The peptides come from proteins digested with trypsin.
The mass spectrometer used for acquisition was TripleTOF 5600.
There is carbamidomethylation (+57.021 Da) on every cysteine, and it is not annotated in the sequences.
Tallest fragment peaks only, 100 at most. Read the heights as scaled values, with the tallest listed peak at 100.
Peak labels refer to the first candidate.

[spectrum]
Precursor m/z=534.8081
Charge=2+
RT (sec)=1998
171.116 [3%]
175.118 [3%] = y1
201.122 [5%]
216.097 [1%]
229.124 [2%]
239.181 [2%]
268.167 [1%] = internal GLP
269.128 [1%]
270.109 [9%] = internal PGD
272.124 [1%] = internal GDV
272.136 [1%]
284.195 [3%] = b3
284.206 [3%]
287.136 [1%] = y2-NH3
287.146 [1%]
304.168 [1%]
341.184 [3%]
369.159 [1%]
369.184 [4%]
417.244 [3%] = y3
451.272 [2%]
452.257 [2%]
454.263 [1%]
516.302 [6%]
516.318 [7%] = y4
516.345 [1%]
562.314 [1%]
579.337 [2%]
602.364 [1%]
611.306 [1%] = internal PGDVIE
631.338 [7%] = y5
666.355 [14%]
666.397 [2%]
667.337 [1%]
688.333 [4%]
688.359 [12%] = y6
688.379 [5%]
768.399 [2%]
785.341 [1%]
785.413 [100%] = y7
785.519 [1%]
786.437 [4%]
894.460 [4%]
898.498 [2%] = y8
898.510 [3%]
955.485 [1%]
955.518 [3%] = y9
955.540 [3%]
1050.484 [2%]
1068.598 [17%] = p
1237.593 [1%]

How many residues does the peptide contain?
A total of 10 residues.

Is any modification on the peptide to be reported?
Nope.

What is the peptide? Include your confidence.
LGLPGDVIER, 0.99